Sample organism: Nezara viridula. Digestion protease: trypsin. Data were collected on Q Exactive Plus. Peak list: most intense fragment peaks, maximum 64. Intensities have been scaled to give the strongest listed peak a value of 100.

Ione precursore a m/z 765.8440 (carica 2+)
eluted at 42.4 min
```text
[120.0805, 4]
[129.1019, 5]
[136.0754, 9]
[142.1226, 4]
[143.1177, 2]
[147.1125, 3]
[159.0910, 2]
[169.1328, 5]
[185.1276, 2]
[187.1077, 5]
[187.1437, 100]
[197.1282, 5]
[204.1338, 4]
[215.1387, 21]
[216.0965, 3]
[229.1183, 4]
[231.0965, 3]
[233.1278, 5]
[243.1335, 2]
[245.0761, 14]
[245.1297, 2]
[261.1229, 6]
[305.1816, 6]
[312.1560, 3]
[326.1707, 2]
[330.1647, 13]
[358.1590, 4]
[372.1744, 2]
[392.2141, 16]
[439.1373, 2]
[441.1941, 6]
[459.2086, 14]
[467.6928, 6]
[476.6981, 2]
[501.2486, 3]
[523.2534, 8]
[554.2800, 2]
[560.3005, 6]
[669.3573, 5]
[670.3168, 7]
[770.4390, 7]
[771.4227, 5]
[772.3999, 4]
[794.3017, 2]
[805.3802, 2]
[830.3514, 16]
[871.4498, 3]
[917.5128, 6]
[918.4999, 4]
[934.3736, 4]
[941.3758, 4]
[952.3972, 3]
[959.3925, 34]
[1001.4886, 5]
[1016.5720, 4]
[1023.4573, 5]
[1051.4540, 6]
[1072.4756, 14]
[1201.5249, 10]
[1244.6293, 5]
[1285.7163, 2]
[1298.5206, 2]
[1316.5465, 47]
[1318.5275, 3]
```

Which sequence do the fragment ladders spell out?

Since the precursor at m/z 765.8440 has charge 2+, its neutral mass is 1529.673 Da.

y ladder as read from the C-terminus, with water plus a proton (19.018) as the base:
y1 147.1125: +128.0947 = K
y2 204.1338: +57.0213 = G
y3 305.1816: +101.0478 = T
y4 392.2141: +87.0325 = S
y5 523.2534: +131.0393 = M
y6 670.3168: +147.0634 = F
y7 830.3514: +160.0346 = C(+57.02)
y8 959.3925: +129.0411 = E
y9 1072.4756: +113.0831 = L/I
y10 1201.5249: +129.0493 = E
y11 1316.5465: +115.0216 = D
Gap between the last y ion and the whole peptide (MH+): 214.13 = a gap that fits L/I + T (order open)

b-ion series, N-terminus onward, starting at 1.007 (a proton):
b2 215.1387: +214.1314 = a gap that fits L/I + T (order open)
b3 330.1647: +115.0260 = D
b4 459.2086: +129.0439 = E

Partial sequence: [214.1314 Da]DELEC(+57.02)FMSTGK. Mass does not tell L from I, so L stands for either.

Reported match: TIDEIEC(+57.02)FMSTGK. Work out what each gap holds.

214.1314 Da is TI, whose residues add up to 214.132.
Total: 1529.674 Da calculated, 1529.673 Da from the precursor.

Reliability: confident
Peak assignments: a2 = 187.1437, y11 = 1316.5465, y8 = 959.3925, b2 = 215.1387, y4 = 392.2141, y7 = 830.3514, internal DE = 245.0761, b4 = 459.2086, y9 = 1072.4756, b3 = 330.1647, y10 = 1201.5249, y5 = 523.2534, y6 = 670.3168, b4-18 = 441.1941, y3 = 305.1816, b2-18 = 197.1282, y2-17 = 187.1077, y1-18 = 129.1019, internal IDE = 358.1590, y2 = 204.1338, y8-18 = 941.3758, internal ID = 229.1183, imm F = 120.0805, y1 = 147.1125, b3-18 = 312.1560, internal EIE = 372.1744, internal EI = 243.1335, b5-18 = 554.2800